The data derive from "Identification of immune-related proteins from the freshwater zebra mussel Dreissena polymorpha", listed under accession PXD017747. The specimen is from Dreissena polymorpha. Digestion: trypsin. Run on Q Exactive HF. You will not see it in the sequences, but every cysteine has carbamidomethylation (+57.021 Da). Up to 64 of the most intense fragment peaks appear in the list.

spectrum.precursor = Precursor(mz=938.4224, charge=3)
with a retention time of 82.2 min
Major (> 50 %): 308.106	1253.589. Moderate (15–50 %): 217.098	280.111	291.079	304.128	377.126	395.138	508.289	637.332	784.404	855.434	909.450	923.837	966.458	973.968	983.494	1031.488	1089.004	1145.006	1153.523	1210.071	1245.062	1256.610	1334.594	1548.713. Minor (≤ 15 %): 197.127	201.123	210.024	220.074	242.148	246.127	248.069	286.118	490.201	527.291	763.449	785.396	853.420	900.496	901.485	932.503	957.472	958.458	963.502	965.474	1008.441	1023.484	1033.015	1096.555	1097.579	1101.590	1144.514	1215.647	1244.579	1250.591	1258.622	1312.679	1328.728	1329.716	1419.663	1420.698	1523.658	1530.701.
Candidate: FCSLEDDELREYCLQAFESFVR
How sure: confident
Modifications: only the fixed ones
Chemical formula: C123H181N31O41S2
Monoisotopic mass: 2812.2473 Da
Precursor mass error: -0.7 ppm
Precursor neutral mass: 2812.245 Da
Identified fragments: internal-SL = 201.123 | internal-CS-CO = 220.074 | internal-LQ = 242.148 | internal-CS = 248.069 | a2 = 280.111 | b2 = 308.106 | b3-H2O = 377.126 | b3 = 395.138 | y4 = 508.289 | y5 = 637.332 | y6 = 784.404 | y7 = 855.434 | y14++ = 909.450 | y8-H2O = 965.474 | y8-NH3 = 966.458 | y15++ = 973.968 | y8 = 983.494 | y16++ = 1031.488 | y17++ = 1089.004 | y18-H2O++ = 1144.514 | y18-NH3++ = 1145.006 | y18++ = 1153.523 | y19++ = 1210.071 | y20-H2O++ = 1244.579 | y20-NH3++ = 1245.062 | y20++ = 1253.589 | y10 = 1256.610 | y11 = 1419.663 | y12-H2O = 1530.701 | y12 = 1548.713